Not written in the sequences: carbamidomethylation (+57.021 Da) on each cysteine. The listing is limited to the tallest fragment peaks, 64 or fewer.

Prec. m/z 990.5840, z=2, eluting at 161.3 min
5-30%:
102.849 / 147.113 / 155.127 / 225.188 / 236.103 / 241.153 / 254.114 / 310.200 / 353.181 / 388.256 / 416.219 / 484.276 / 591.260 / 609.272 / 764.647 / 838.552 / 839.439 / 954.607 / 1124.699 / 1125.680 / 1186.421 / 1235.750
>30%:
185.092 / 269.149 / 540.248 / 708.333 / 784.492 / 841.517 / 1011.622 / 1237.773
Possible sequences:
* CVLPSSVIIGLGPSVLGLAK (confidence 0.90)
PTMs: only the fixed ones
Formula: C90H158N22O25S
Precursor error: +2.3 ppm
Intensity explained: 49%
Cleavages seen: 8 of 19
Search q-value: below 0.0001
Source protein: Protein RRP5 homolog (Pdcd11, Q6NS46)
Residues: 1344-1363
Taxon: Mus musculus
Precursor neutral mass: 1979.153 Da
Order not fixed by the main ion series: C1-V7, P13-L16, G17-A19
Ion assignments: [(147.113, "y1"), (185.092, "int. PS"), (388.256, "y4"), (484.276, "int. PSSVI"), (784.492, "y8"), (841.517, "y9"), (954.607, "y10"), (1011.622, "y11"), (1124.699, "y12"), (1237.773, "y13")]

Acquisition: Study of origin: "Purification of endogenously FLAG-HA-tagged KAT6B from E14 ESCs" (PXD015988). The sample comes from Mus musculus. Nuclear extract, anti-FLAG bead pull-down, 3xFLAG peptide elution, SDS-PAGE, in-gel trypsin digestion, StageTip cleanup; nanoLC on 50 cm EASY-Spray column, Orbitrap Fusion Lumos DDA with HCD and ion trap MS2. Cleaved with trypsin. Fragmentation: HCD; instrument: Orbitrap Fusion Lumos.